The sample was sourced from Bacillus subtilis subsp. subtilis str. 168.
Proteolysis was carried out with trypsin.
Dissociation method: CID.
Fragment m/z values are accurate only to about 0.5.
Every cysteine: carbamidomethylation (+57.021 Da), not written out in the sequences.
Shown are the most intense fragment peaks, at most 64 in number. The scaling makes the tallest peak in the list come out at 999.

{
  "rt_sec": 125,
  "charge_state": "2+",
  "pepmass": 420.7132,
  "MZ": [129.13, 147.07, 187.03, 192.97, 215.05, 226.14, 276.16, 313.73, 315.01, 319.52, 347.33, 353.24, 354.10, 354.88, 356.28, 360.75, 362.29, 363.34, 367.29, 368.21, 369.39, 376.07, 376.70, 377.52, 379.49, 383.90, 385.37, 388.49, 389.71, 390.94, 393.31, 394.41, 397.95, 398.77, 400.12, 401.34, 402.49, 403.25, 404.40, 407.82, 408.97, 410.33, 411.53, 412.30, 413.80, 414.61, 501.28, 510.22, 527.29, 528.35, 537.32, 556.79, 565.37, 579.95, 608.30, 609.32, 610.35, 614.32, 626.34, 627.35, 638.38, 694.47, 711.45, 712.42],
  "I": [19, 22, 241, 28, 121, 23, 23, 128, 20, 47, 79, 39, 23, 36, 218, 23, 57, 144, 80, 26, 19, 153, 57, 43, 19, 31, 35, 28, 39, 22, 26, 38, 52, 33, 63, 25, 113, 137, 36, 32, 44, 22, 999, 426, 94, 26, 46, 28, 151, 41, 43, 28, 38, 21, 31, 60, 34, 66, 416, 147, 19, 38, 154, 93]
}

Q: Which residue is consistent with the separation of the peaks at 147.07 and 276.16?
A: The two peaks differ by 129.09; this matches glutamate (E), residue mass 129.04.

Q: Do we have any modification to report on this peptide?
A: No, there is none to report.

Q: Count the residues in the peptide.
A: It has 7 residues.

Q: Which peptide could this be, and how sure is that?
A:
#1 DVVNHEK - 95%

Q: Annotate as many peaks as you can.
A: 129.13 (y1-H2O), 147.07 (y1), 187.03 (a2), 215.05 (b2), 276.16 (y2), 313.73 (y5++), 363.34 (y6++), 411.53 (p-H2O++), 510.22 (y4-NH3), 527.29 (y4), 528.35 (y4 iso1), 565.37 (b5), 608.30 (y5-H2O), 609.32 (y5-NH3), 626.34 (y5), 627.35 (y5 iso1)

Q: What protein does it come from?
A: Large ribosomal subunit protein uL4 (rplD, P42921), residues 185 to 191.